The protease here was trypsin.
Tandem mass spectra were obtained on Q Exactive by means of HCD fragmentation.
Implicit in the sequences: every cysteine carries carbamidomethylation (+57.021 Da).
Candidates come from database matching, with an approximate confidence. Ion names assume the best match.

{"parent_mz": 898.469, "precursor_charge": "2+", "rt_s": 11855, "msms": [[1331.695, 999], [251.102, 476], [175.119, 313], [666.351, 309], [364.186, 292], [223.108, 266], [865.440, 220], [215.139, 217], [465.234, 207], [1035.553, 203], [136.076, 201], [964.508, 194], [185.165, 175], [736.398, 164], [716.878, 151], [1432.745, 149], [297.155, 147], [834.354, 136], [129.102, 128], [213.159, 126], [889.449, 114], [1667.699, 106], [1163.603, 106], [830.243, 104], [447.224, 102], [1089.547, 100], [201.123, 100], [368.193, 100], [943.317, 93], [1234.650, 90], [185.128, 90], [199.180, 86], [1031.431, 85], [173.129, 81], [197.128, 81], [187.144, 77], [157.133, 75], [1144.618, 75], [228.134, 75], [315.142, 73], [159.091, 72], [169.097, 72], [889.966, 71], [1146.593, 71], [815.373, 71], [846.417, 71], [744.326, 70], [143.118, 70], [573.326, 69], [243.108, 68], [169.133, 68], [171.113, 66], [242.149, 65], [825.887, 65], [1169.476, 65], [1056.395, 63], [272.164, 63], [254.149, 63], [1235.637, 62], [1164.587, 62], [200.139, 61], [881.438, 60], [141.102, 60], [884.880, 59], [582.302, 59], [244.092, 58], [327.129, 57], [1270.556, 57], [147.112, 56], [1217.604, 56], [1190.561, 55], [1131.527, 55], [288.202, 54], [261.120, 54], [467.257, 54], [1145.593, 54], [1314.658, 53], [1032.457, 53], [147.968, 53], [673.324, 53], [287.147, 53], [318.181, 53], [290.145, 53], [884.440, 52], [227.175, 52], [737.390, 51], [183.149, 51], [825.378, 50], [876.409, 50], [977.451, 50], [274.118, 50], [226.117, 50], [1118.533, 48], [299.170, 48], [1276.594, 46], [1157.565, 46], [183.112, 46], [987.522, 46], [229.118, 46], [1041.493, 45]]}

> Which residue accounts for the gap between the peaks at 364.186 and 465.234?
The peaks are 101.048 apart, matching threonine (T) with residue mass 101.048.

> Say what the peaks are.
175.119 -> y1 +R, 290.145 -> y2 +D, 736.398 -> y6, 865.440 -> y7 +E, 964.508 -> y8 +V, 1035.553 -> y9 +A, 1163.603 -> y10 +Q, 582.302 -> y10++, 1234.650 -> y11 +A, 1331.695 -> y12 +P, 666.351 -> y12++, 1432.745 -> y13 +T, 716.878 -> y13++, 251.102 -> b2 +SY, 364.186 -> b3 +L, 465.234 -> b4 +T, 1145.593 -> y10-H2O, 1217.604 -> y11-NH3, 1314.658 -> y12-NH3, 447.224 -> b4-H2O, 223.108 -> a2, 141.102 -> internal PA-CO, 143.118 -> internal AV-CO, 169.097 -> internal PA, 171.113 -> internal AV, 187.144 -> internal LT-CO, 197.128 -> internal LT-H2O, 199.180 -> internal LI-CO, 201.123 -> internal VE-CO, 215.139 -> internal LT, 227.175 -> internal LI, 229.118 -> internal VE, 297.155 -> internal PAQ, 299.170 -> internal QAV, 368.193 -> internal PAQA, 136.076 -> immonium Y, 1146.593 -> y10-H2O iso1

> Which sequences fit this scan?
1. SYLTPAQAVEYGLIDR | very likely, 90%